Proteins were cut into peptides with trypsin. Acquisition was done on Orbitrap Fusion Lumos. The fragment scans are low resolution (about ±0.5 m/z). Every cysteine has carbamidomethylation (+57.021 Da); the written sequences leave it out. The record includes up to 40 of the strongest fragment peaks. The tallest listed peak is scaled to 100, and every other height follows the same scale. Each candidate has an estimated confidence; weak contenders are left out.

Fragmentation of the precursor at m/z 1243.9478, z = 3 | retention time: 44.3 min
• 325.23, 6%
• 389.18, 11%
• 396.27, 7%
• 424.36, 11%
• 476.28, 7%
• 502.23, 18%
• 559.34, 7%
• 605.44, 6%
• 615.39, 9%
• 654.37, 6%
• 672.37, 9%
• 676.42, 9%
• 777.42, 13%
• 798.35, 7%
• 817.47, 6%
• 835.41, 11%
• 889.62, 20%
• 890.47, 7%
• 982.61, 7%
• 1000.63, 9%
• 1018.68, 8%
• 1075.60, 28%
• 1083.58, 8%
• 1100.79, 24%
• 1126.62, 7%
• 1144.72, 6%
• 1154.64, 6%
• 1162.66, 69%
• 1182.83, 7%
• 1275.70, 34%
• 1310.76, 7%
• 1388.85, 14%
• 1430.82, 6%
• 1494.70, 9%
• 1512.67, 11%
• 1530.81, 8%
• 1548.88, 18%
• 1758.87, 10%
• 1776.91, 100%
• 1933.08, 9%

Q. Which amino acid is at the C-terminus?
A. K, that is, lysine.

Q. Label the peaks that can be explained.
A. 1776.91 (y16); 1162.66 (y11); 1275.70 (y12); 1075.60 (y10); 1100.79 (y21 2+); 1548.88 (y14); 502.23 (b5); 1388.85 (y13); 777.42 (y7); 835.41 (b8); 389.18 (y7 2+); 1512.67 (b15-H2O); 1758.87 (y16-H2O); 1000.63 (y9-H2O); 1933.08 (y18); 672.37 (b7); 676.42 (y6); 1018.68 (y9); 1530.81 (b15 or y14-H2O); 1083.58 (b10); 476.28 (y4); 559.34 (b6); 982.61 (b9); 1310.76 (b13-H2O); 654.37 (b7-H2O); 817.47 (b8-H2O); 1144.72 (y11-H2O); 605.44 (y5)

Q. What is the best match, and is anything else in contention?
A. SDALDGLYFTGSTTTPGIGVPMCLISGQLTAEELSK
Probability: 99%

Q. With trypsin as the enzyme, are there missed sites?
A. There are none.